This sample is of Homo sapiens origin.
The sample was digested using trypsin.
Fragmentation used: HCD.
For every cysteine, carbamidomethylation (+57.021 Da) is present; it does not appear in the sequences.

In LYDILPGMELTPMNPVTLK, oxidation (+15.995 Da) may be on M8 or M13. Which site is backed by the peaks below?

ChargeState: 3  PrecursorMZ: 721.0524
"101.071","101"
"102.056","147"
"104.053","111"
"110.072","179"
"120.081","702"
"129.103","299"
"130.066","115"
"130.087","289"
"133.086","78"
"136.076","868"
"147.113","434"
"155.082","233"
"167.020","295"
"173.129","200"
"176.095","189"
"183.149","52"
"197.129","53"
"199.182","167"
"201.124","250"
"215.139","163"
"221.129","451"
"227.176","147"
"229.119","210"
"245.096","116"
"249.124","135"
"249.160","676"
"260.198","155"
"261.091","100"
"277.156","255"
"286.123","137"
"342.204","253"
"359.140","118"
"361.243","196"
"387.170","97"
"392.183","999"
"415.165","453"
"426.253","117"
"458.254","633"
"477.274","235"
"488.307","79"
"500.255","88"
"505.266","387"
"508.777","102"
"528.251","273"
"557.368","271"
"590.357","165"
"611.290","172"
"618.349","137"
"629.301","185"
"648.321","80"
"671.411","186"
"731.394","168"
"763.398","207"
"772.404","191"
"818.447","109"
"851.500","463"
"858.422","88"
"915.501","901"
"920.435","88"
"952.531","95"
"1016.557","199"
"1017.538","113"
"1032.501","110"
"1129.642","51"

M13 is the modified position, so the peptide reads LYDILPGMELTPM[+15.9949]NPVTLK. Placement on M13 fits y8++ at 458.254, y8 at 915.501 and y9 at 1016.557; placement on M8 does not.

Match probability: 0.99
Peak assignments:
392.183 b3
915.501 y8
136.076 imm(Y)
249.160 a2
458.254 y8++
851.500 y8-CH4SO
415.165 PGME internal
147.113 y1
505.266 b4
129.103 y1-H2O
130.087 y1-NH3
528.251 PGMEL internal
557.368 y5
277.156 b2
342.204 DIL internal
201.124 VT internal
477.274 a4
155.082 PG internal
229.119 DI internal
763.398 y14-H2O++
173.129 VT-CO internal
1016.557 y9
361.243 y3
772.404 y14++
671.411 y6
629.301 PGMELT internal
199.182 IL-CO internal
590.357 a5
215.139 LT internal
260.198 y2
102.056 imm(E)
227.176 IL internal
618.349 b5
286.123 PGM internal
359.140 PM[+15.9949]N internal
426.253 y8-CH4SO++
245.096 PM[+15.9949] internal
104.053 imm(M)
1032.501 b9
818.447 y7
508.777 y9++
261.091 ME internal
197.129 PV internal
1129.642 y10